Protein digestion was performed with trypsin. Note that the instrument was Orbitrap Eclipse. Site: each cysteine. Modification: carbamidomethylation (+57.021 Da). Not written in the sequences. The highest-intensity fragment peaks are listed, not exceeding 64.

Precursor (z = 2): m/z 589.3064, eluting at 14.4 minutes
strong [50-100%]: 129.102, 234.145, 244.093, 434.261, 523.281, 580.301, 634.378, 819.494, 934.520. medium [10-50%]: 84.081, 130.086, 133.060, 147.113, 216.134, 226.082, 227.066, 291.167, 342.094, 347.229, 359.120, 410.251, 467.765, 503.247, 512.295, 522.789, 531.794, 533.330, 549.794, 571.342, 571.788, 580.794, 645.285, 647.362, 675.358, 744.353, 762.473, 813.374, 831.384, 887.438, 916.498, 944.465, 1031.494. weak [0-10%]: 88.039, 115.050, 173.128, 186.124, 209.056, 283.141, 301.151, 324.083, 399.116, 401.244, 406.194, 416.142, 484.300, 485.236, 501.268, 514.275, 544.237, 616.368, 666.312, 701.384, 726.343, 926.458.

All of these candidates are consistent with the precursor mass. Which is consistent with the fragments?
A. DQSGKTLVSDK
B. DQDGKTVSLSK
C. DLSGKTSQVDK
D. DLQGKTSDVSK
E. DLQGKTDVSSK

Chosen: B (DQDGKTVSLSK). Matches (b and y ions) = 6 for A, 21 for B, 4 for C, 5 for D and 5 for E.

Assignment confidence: very high
What each peak is:
84.081  imm K-NH3
88.039  a1
129.102  y1-H2O
130.086  y1-NH3
147.113  y1
186.124  int GK
216.134  y2-H2O
226.082  b2-H2O
227.066  b2-NH3
234.145  y2
244.093  b2
301.151  int DGK
342.094  b3-NH3
347.229  y3
359.120  b3
399.116  b4-NH3
401.244  y8-H2O++
410.251  y8++
416.142  b4
434.261  y4
467.765  y9++
522.789  y10-H2O++
523.281  y10-NH3++
531.794  y10++
533.330  y5
544.237  b5
580.301  prec-H2O++
580.794  prec-NH3++
616.368  y6-H2O
634.378  y6
645.285  b6
726.343  b7-H2O
744.353  b7
762.473  y7
813.374  b8-H2O
819.494  y8
831.384  b8
926.458  b9-H2O
934.520  y9
944.465  b9
1031.494  b10
Likely co-fragmented peptide: GRGQIYPDGSK, charge 2, m/z 589.30; its peaks: y3 291.167, y4 406.194, y5 503.247, b5 512.295, y6 666.312, b6 675.358, b8 887.438